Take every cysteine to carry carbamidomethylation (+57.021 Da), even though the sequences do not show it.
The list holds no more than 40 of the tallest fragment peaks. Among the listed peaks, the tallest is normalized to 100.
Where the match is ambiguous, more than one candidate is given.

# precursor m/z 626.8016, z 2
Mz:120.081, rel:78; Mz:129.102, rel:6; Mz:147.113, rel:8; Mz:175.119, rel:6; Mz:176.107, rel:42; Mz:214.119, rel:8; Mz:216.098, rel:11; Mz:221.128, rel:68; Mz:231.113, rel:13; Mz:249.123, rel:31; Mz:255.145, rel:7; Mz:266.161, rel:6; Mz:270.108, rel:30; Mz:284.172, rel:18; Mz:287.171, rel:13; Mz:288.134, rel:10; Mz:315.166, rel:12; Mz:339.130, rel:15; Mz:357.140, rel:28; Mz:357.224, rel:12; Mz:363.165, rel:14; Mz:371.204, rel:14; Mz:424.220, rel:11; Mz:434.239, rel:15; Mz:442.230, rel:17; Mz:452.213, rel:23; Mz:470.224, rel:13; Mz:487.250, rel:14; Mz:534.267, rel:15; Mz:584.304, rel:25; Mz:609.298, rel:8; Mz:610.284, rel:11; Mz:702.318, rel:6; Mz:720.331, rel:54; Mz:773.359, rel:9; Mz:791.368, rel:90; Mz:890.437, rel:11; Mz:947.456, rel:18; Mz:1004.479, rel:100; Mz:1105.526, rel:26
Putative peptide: FTGGVAGEYSHK, 99%
PTMs: none | Elemental formula: C56H81N15O18 | Theoretical neutral mass: 1251.5884 Da | Mass error: +0.2 ppm | Species: Candidatus Nitrosocaldus | Order not shown by the fragments: G7-E8
Identified fragments:
| m/z | ion |
|---|---|
| 120.08 | Imm-F |
| 129.10 | y1-H2O |
| 147.11 | y1 |
| 214.12 | internal GGV |
| 216.10 | internal TGG |
| 221.13 | a2 |
| 231.11 | b2-H2O |
| 249.12 | b2 |
| 266.16 | y2-H2O |
| 284.17 | y2 |
| 288.13 | b3-H2O |
| 315.17 | internal TGGV |
| 363.17 | b4 |
| 371.20 | y3 |
| 534.27 | y4 |
| 702.32 | y6-H2O |
| 720.33 | y6 |
| 773.36 | y7-H2O |
| 791.37 | y7 |
| 890.44 | y8 |
| 947.46 | y9 |
| 1004.48 | y10 |
| 1105.53 | y11 |

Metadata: Derived from Candidatus Nitrosocaldus cavascurensis. Conditions of this sample: material: cell membrane fraction; medium: freshwater medium with 1 mM ammonium chloride and 1 mM pyruvate; setting: bioreactor batch culture at 68 °C, pH 7.0; extract: n-dodecyl-beta-D-maltoside solubilized membrane proteins, blue-native PAGE gel bands. Peptides were produced with trypsin as the protease. MS/MS acquired on Q Exactive HF. These are deconvoluted peaks, so an ion of higher charge, the precursor included, can appear at its 1+ m/z.